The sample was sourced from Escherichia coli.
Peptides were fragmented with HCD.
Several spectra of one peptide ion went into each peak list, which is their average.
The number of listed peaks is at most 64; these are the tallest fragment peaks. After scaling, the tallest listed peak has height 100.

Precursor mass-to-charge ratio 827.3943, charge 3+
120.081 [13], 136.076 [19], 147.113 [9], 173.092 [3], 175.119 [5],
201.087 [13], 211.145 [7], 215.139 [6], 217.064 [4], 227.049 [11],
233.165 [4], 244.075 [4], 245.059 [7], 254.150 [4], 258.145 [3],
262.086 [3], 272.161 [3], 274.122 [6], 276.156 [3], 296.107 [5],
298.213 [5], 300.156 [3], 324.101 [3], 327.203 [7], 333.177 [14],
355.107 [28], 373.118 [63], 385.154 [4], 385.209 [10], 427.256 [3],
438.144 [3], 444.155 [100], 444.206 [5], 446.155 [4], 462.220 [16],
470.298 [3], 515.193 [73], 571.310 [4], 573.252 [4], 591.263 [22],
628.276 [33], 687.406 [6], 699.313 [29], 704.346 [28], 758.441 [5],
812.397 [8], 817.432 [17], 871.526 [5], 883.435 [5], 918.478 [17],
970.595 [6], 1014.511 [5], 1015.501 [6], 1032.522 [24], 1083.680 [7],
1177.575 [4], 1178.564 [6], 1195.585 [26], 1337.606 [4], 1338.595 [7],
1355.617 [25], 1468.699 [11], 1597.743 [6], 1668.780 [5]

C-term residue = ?
Lysine, i.e. K.

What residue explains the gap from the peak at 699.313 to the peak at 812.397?
Here the gap is 113.084, a match for leucine or isoleucine (L/I) with its residue mass of 113.084.

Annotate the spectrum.
147.113 (y1+ +K), 276.156 (y2+ +E), 333.177 (y3+ +G), 462.220 (y4+ +E), 591.263 (y5+ +E), 704.346 (y6+ +L), 817.432 (y7+ +L), 918.478 (y8+ +T), 1032.522 (y9+ +N), 1195.585 (y10+ +Y), 1355.617 (y11+ +C[Carbamidomethyl]), 1468.699 (y12+ +L), 1597.743 (y13+ +E), 1668.780 (y14+ +A), 245.059 (b2+ +C[Pyro-carbamidomethyl]T), 373.118 (b3+ +Q), 444.155 (b4+ +A), 515.193 (b5+ +A), 628.276 (b6+ +L), 699.313 (b7+ +A), 812.397 (b8+ +L), 883.435 (b9+ +A), 258.145 (y2-H2O+), 444.206 (y4-H2O+), 573.252 (y5-H2O+), 1014.511 (y9-H2O+), 1015.501 (y9-NH3+), 1177.575 (y10-H2O+), 1178.564 (y10-NH3+), 1337.606 (y11-H2O+), 1338.595 (y11-NH3+), 227.049 (b2-H2O+), 355.107 (b3-H2O+), 217.064 (a2+), 173.092 (internal AE-CO), 201.087 (internal AE), 215.139 (internal TL), 274.122 (internal LC[Carbamidomethyl]), 296.107 (internal C[Carbamidomethyl]Y-CO), 298.213 (internal LAL), 324.101 (internal C[Carbamidomethyl]Y), 327.203 (internal AALA), 385.209 (internal ALAE), 427.256 (internal LAEL), 438.144 (internal C[Carbamidomethyl]YN), 136.076 (Imm-Y)

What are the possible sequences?
- C[Pyro-carbamidomethyl]TQAALALAELC[Carbamidomethyl]YNTLLEEGEK: 0.99

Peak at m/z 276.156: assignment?
m/z 276.156: y2+, the last 2 residues (EK), charge 1+.

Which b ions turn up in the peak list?
b2, b3, b4, b5, b6, b7, b8 and b9.

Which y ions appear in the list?
y1, y2, y3, y4, y5, y6, y7, y8, y9, y10, y11, y12, y13 and y14.